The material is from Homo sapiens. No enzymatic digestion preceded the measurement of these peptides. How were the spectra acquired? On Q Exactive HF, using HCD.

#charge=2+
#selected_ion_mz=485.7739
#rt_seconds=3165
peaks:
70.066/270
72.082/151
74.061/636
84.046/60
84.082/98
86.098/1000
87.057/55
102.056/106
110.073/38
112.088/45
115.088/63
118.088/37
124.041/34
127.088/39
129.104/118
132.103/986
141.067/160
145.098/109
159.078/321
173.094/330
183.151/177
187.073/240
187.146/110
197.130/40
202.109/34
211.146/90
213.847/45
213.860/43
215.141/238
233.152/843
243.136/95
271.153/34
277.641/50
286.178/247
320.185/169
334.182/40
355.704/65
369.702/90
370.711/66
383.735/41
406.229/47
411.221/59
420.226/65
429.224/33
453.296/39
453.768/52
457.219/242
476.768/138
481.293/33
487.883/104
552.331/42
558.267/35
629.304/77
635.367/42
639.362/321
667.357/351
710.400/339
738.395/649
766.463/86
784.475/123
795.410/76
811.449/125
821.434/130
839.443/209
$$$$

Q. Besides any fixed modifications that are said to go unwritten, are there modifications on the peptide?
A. No, nothing to report.

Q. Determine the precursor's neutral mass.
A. Mass (neutral) 969.533 Da, computed as (m/z − 1.00728) × 2.

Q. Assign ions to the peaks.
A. immonium P at 70.066, immonium T at 74.061, immonium E-H2O at 84.046, immonium L/I at 86.098, immonium N at 87.057, immonium E at 102.056, immonium R-NH3 at 112.088, y1 at 132.103, int AT-CO at 145.098, a2 at 159.078, int AT at 173.094, int PI-CO at 183.151, b2 at 187.073, int PI at 211.146, y2-H2O at 215.141, y2 at 233.152, int NR at 271.153, b5^2 at 277.641, y3-H2O at 286.178, b6^2 at 334.182, b7^2 at 369.702, y7-H2O^2 at 383.735, b8-H2O^2 at 411.221, b8^2 at 420.226, a4 at 429.224, b4 at 457.219, precursor-H2O^2 at 476.768, int NRPI at 481.293, a6 at 639.362, b6 at 667.357, a7 at 710.400, b7 at 738.395, y7-H2O at 766.463, y7 at 784.475, a8 at 811.449, b8-H2O at 821.434, b8 at 839.443

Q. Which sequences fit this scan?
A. GENRPIATL
Match probability: 0.99

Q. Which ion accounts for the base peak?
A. Assignment for m/z 86.098: immonium L/I, i.e. the immonium ion of leucine or isoleucine.

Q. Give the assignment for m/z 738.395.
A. What appears at m/z 738.395 is b7, namely the first 7 residues (GENRPIA), charge 1+.

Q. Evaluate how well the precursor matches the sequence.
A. Calc. m/z 485.7694, error +9.2 ppm.